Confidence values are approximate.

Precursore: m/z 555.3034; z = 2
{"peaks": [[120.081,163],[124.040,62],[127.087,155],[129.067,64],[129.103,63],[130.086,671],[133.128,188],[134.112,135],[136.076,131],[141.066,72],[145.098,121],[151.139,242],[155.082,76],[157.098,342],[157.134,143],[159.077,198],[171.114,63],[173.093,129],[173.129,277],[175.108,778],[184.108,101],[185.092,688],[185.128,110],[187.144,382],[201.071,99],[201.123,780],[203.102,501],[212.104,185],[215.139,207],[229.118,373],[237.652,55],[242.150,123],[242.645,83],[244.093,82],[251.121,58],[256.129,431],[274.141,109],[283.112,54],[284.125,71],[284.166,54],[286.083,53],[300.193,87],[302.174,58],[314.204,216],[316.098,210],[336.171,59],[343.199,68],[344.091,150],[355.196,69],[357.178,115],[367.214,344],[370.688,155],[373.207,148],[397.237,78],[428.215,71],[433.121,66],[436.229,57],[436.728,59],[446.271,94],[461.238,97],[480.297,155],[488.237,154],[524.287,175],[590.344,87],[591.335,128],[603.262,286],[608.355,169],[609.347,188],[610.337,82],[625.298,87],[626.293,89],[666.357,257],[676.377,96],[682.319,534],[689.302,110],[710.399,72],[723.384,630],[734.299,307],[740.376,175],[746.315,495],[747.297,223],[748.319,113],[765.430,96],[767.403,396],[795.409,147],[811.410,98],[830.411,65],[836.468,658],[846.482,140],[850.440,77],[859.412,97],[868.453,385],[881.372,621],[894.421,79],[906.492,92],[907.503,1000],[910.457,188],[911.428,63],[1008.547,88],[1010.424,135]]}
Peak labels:
  133.128 y1-H2O
  134.112 y1-NH3
  151.139 y1
  175.108 a2
  185.092 b2-H2O
  203.102 b2
  256.129 b3-H2O
  274.141 b3
  357.178 int. LDQ
  367.214 y3
  428.215 int. ALDQ
  480.297 y4
  590.344 y5-H2O
  591.335 y5-NH3
  608.355 y5
  723.384 y6
  830.411 b8
  836.468 y7
  907.503 y8
  1008.547 y9
Ranked matches:
  TTALDQLSEK(+4): 99%
Formula: C46H76[2H]4N12O19
Explained intensity: 33%
Protein match: Centromere protein F (CENPF, P49454)
Position in protein: 1974-1983
Species: Homo sapiens
Residues the ladder does not order: none

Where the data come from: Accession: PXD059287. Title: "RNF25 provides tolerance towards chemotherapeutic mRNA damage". The sample was sourced from Homo sapiens. Recorded for this sample: strain: HAP1; material: cells; dose: 5 µM; time: 4 hours; extract: diGly (ubiquitin remnant) peptide enrichment. The digest was prepared with trypsin. For these measurements the instrument was Q Exactive Plus and fragmentation was done by HCD.